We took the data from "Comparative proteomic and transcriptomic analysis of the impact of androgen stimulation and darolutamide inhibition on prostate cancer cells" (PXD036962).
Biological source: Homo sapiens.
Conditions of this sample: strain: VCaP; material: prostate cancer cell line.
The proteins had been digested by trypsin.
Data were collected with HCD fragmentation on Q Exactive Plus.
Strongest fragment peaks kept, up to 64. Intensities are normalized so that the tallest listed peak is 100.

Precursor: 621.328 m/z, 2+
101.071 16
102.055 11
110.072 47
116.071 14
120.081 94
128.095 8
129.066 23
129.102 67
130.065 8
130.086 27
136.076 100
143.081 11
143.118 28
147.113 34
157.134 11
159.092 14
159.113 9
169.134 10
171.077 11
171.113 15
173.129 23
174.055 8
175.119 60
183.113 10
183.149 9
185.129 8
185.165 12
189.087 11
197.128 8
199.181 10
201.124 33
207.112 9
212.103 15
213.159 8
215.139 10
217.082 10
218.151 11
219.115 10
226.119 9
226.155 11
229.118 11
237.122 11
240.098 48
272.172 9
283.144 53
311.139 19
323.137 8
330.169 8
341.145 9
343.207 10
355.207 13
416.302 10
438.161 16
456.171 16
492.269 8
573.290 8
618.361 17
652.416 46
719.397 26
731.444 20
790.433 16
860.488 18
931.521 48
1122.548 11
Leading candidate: FYAELSDLKR
Match confidence: 99%
PTMs: none | Elemental formula: C57H88N14O17 | Calculated mass: 1240.6452 Da | Explained intensity: 35% | Cleavages seen: 6 of 9 | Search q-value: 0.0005 | Protein: EH domain-binding protein 1 (EHBP1, Q8NDI1) | Taxon: Homo sapiens
Matched peaks: 102.055 imm. E, 120.081 imm. F, 136.076 imm. Y, 175.119 y1, 283.144 a2, 311.139 b2, 330.169 ELS internal, 416.302 y3, 618.361 y5, 731.444 y6, 860.488 y7, 931.521 y8